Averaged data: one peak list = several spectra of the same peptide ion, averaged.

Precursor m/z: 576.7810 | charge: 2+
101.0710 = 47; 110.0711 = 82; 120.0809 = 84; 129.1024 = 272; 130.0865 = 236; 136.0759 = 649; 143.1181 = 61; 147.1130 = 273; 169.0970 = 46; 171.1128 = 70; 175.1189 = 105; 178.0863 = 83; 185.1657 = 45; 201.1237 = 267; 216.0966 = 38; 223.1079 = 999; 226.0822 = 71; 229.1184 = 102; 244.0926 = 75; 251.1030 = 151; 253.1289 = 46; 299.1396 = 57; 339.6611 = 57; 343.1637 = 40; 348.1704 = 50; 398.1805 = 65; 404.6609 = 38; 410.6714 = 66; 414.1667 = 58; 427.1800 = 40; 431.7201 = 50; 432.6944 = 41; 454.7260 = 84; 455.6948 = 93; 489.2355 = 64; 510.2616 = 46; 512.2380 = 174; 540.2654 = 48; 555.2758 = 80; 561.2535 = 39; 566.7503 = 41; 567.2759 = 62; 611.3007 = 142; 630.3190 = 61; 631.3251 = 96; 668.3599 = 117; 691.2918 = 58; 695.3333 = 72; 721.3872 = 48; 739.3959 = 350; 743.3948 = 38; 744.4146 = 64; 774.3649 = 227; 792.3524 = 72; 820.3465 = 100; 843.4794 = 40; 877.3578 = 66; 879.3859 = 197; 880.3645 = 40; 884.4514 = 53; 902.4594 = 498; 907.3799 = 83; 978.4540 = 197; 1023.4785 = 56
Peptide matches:
1. SYYALAESVK with a sodium ion in place of a proton (+21.982 Da); the site is not settled [almost certain]
Source protein: Tryptophanase (tnaA, P0A853); Location: 79-88
Peaks accounted for:
101.0710 = 47 (?); 110.0711 = 82 (?); 120.0809 = 84 (?); 129.1024 = 272 (y1-H2O); 130.0865 = 236 (y1-NH3); 136.0759 = 649 (imm(Y)); 143.1181 = 61 (?); 147.1130 = 273 (y1); 169.0970 = 46 (?); 171.1128 = 70 (?); 175.1189 = 105 (?); 178.0863 = 83 (?); 185.1657 = 45 (?); 201.1237 = 267 (?); 216.0966 = 38 (?); 223.1079 = 999 (a2); 226.0822 = 71 (?); 229.1184 = 102 (?); 244.0926 = 75 (?); 251.1030 = 151 (b2); 253.1289 = 46 (?); 299.1396 = 57 (?); 339.6611 = 57 (?); 343.1637 = 40 (?); 348.1704 = 50 (?); 398.1805 = 65 (?); 404.6609 = 38 (?); 410.6714 = 66 (?); 414.1667 = 58 (b3); 427.1800 = 40 (?); 431.7201 = 50 (?); 432.6944 = 41 (?); 454.7260 = 84 (?); 455.6948 = 93 (?); 489.2355 = 64 (?); 510.2616 = 46 (?); 512.2380 = 174 (?); 540.2654 = 48 (?); 555.2758 = 80 (y5); 561.2535 = 39 (?); 566.7503 = 41 (?); 567.2759 = 62 (?); 611.3007 = 142 (?); 630.3190 = 61 (?); 631.3251 = 96 (?); 668.3599 = 117 (y6); 691.2918 = 58 (?); 695.3333 = 72 (?); 721.3872 = 48 (y7-H2O); 739.3959 = 350 (y7); 743.3948 = 38 (?); 744.4146 = 64 (?); 774.3649 = 227 (?); 792.3524 = 72 (a7); 820.3465 = 100 (b7); 843.4794 = 40 (?); 877.3578 = 66 (?); 879.3859 = 197 (a8); 880.3645 = 40 (?); 884.4514 = 53 (y8-H2O); 902.4594 = 498 (y8); 907.3799 = 83 (b8); 978.4540 = 197 (?); 1023.4785 = 56 (?)

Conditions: The sample material stems from Escherichia coli. The spectra were recorded with HCD fragmentation.